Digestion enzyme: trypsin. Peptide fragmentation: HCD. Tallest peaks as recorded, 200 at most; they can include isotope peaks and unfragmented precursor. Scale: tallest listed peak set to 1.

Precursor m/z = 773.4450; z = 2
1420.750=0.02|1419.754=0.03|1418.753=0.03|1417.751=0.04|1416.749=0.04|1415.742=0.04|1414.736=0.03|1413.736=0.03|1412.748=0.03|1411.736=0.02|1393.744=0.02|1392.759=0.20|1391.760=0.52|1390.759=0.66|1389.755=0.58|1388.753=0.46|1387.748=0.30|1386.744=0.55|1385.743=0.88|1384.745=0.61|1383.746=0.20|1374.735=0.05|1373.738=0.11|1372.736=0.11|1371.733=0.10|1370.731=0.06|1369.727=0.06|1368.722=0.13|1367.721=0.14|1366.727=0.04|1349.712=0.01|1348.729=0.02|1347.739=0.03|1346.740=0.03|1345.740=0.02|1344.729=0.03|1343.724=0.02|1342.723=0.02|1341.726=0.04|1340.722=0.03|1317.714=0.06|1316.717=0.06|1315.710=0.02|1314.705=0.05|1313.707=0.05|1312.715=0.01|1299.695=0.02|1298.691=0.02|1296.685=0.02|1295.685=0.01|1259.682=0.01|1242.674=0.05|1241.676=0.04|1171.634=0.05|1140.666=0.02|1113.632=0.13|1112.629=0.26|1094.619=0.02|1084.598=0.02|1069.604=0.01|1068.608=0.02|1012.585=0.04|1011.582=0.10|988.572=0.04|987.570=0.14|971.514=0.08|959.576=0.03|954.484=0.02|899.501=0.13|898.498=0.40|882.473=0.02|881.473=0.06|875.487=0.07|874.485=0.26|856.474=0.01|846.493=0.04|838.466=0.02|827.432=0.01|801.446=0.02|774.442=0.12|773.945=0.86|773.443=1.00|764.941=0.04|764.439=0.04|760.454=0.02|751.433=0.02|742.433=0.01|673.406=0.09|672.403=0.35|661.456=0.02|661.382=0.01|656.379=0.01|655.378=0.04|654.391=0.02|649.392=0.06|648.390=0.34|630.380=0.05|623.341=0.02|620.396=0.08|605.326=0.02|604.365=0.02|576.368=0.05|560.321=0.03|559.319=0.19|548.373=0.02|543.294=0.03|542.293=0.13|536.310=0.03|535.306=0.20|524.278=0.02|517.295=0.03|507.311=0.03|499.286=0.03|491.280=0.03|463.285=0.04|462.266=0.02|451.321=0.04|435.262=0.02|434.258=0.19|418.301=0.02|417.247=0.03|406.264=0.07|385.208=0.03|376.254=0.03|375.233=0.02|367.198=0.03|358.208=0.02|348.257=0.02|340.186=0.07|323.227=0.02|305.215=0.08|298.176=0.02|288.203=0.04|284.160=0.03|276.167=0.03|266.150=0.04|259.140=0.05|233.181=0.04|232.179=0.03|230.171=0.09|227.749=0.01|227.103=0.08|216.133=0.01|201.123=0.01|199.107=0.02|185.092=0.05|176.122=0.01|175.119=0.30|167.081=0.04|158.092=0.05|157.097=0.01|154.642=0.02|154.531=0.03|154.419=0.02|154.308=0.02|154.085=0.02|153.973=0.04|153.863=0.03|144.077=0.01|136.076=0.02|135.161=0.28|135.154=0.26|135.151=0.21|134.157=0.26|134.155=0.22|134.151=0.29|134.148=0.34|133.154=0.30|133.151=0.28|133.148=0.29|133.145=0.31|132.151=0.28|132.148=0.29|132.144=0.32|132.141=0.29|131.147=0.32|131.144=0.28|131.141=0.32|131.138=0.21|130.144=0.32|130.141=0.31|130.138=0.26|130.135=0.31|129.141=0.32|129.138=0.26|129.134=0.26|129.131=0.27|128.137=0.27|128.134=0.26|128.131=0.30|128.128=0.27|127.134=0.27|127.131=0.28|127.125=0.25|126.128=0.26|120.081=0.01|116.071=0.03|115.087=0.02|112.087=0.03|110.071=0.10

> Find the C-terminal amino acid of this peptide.
Arginine, i.e. R.

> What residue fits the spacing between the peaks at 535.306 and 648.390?
Subtraction gives 113.084, which matches the residue mass of leucine or isoleucine (L/I) (113.084).

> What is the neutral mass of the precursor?
1544.875 Da, found by subtracting 1.00728 from the m/z and multiplying the difference by 2.

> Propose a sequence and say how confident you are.
#1 (+304.21)-ETLPELPSVTR - 99%

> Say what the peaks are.
y1 at 175.12, y2 at 276.17, y3 at 375.23, y4 at 462.27, y5 at 559.32, y6 at 672.40, y7 at 801.45, y8 at 898.50, y9 at 1011.58, y10 at 1112.63, b1 at 434.26, b2 at 535.31, b3 at 648.39, b5 at 874.49, b6 at 987.57, y1-NH3 at 158.09, y2-NH3 at 259.14, y3-NH3 at 358.21, y5-NH3 at 542.29, y6-H2O at 654.39, y6-NH3 at 655.38, y8-NH3 at 881.47, y10-H2O at 1094.62, b2-H2O at 517.30, b3-H2O at 630.38, b5-H2O at 856.47, a1 at 406.26, a2 at 507.31, a3 at 620.40, a5 at 846.49, a6 at 959.58, precursor-H2O²⁺ at 764.44, precursor²⁺ at 773.44, internal-PSV-H2O at 266.15, internal-PSV at 284.16, internal-LPS at 298.18, internal-LPE at 340.19, internal-PSVT at 385.21, internal-PELPSV at 623.34, R-NH3 immonium at 112.09, intact tag at 305.22, reporter ion at 126.13, reporter ion at 127.13, reporter ion at 127.13, reporter ion at 127.13, reporter ion at 128.13, reporter ion at 128.13, reporter ion at 128.13, reporter ion at 128.14, reporter ion at 129.13, reporter ion at 129.13, reporter ion at 129.14, reporter ion at 129.14, reporter ion at 130.14, reporter ion at 130.14, reporter ion at 130.14, reporter ion at 130.14, reporter ion at 131.14, reporter ion at 131.14, reporter ion at 131.14, reporter ion at 131.15, reporter ion at 132.14, reporter ion at 132.14, reporter ion at 132.15, reporter ion at 132.15, reporter ion at 133.15, reporter ion at 133.15, reporter ion at 133.15, reporter ion at 133.15, reporter ion at 134.15, reporter ion at 134.15, reporter ion at 134.16, reporter ion at 134.16, reporter ion at 135.15, reporter ion at 135.15, reporter ion at 135.16, y1 iso1 at 176.12, b1 iso1 at 435.26, b2 iso1 at 536.31, y5-NH3 iso1 at 543.29, y5 iso1 at 560.32, b3 iso1 at 649.39, y6-NH3 iso1 at 656.38, y6 iso1 at 673.41, precursor-H2O²⁺ iso1 at 764.94, precursor²⁺ iso1 at 773.95, precursor²⁺ iso2 at 774.44, b5 iso1 at 875.49, y8-NH3 iso1 at 882.47, y8 iso1 at 899.50, b6 iso1 at 988.57, y9 iso1 at 1012.59, y10 iso1 at 1113.63

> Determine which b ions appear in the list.
b1, b2, b3, b5 and b6.